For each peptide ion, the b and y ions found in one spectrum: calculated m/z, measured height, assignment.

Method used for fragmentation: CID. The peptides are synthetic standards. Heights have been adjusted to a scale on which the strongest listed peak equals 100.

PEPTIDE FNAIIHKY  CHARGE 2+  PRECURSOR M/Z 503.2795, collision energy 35
182.081 12 [y1] / 262.119 29 [b2] / 310.176 31 [y2]
333.156 22 [b3] / 372.724 18 [y6++] / 412.742 18 [b7++]
429.745 11 [y7++] / 446.240 26 [b4] / 447.235 38 [y3]
559.324 3 [b5] / 560.319 49 [y4] / 673.403 33 [y5]
696.383 19 [b6] / 744.440 100 [y6] / 824.478 14 [b7]
858.483 5 [y7]

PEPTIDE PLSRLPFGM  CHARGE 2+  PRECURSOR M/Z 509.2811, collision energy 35
150.058 4 [y1] / 207.080 7 [y2] / 211.144 18 [b2]
284.184 3 [b5++] / 332.711 8 [b6++] / 354.148 6 [y3]
360.697 4 [y6++] / 404.213 3 [y7++] / 406.245 35 [b7++]
434.756 31 [b8++] / 451.201 40 [y4] / 454.277 19 [b4]
460.755 4 [y8++] / 564.285 6 [y5] / 567.361 33 [b5]
664.414 8 [b6] / 720.386 4 [y6] / 807.418 100 [y7]
811.482 19 [b7] / 868.504 22 [b8] / 920.502 15 [y8]

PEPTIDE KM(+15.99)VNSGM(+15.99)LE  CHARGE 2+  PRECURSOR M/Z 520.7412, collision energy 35
148.060 4 [y1] / 261.145 55 [y2] / 276.138 3 [b2]
375.206 21 [b3] / 390.673 28 [b7++] / 408.180 5 [y3]
447.215 43 [b8++] / 465.201 8 [y4] / 489.249 56 [b4]
552.233 13 [y5] / 576.281 9 [b5] / 633.302 7 [b6]
666.276 18 [y6] / 765.345 8 [y7] / 780.338 100 [b7]
893.422 55 [b8]

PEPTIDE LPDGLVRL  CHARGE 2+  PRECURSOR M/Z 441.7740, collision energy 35
211.144 8 [b2] / 288.203 2 [y2] / 326.171 3 [b3]
376.227 8 [b7++] / 383.193 1 [b4] / 385.232 100 [y7++]
387.271 7 [y3] / 496.277 2 [b5] / 500.355 2 [y4]
557.377 7 [y5] / 595.345 1 [b6] / 672.404 20 [y6]
751.446 1 [b7] / 769.457 8 [y7]